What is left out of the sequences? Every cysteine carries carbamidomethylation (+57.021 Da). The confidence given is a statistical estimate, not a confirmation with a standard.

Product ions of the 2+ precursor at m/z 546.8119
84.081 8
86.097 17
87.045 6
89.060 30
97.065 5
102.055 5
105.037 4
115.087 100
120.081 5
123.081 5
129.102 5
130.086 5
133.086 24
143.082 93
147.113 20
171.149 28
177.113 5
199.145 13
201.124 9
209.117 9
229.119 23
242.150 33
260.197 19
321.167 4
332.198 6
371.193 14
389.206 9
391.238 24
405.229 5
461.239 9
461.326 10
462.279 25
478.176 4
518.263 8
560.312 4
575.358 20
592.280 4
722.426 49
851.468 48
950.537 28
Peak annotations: 147.113 is y1 | 260.197 is y2 | 391.238 is y3 | 462.279 is y4 | 575.358 is y5 | 722.426 is y6 | 851.468 is y7 | 950.537 is y8 | 143.082 is b1 | 242.150 is b2 | 371.193 is b3 | 518.263 is b4 | 129.102 is y1-H2O | 130.086 is y1-NH3 | 115.087 is a1 | 201.124 is int. VE-CO | 229.119 is int. VE | 332.198 is int. FLA | 461.239 is int. EFLA | 84.081 is imm(K-NH3) | 86.097 is imm(L/I) | 102.055 is imm(E) | 120.081 is imm(F)
Suggested sequence: (carb)-VVEFLAMLK
Confidence: near certain
PTMs: carbamylation on the N-terminus | Error: +4.0 ppm | Protein: Melanoma-associated antigen C1 (MAGEC1, O60732) | Position in protein: 1084-1092 | Neutral mass: 1091.609 Da | Residues whose order the peaks leave open: none

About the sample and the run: Sample origin: Homo sapiens. The sample: strain: U2OS; treatment: hydroxyurea; time: 2 h; extract: His10-SUMO-2 conjugate purification (denaturing). Protease: trypsin. Fragmentation mode: HCD.